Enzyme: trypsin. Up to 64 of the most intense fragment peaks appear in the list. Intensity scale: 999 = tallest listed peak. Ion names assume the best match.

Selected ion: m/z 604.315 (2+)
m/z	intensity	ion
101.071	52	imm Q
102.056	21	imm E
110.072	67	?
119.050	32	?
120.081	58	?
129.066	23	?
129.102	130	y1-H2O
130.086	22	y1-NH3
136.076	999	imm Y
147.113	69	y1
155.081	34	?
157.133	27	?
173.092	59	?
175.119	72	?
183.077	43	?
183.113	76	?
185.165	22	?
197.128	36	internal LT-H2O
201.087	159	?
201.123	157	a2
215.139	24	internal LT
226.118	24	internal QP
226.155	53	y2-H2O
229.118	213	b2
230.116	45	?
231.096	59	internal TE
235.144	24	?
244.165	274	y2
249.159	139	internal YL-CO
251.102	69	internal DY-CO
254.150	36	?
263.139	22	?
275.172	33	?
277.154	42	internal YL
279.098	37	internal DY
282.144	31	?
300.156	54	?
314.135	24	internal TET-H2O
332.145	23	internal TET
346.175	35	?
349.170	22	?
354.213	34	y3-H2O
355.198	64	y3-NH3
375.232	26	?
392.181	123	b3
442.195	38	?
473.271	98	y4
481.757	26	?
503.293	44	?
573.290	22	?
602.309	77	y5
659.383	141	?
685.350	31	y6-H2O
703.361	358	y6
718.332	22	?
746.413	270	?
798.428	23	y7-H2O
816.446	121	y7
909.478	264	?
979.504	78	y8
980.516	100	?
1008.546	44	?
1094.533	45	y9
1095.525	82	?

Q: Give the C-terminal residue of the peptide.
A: K = lysine.

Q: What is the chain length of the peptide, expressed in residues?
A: Residue count: 10.

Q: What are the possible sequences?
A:
1. LDYLTETQPK	firm, 99%

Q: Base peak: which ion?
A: The peak at m/z 136.076 is the ion imm Y, which here means the immonium ion of tyrosine.

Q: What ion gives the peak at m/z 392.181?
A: The signal at m/z 392.181 is annotated b3: the first 3 residues (LDY), charge 1+.

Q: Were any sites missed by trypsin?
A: No missed sites.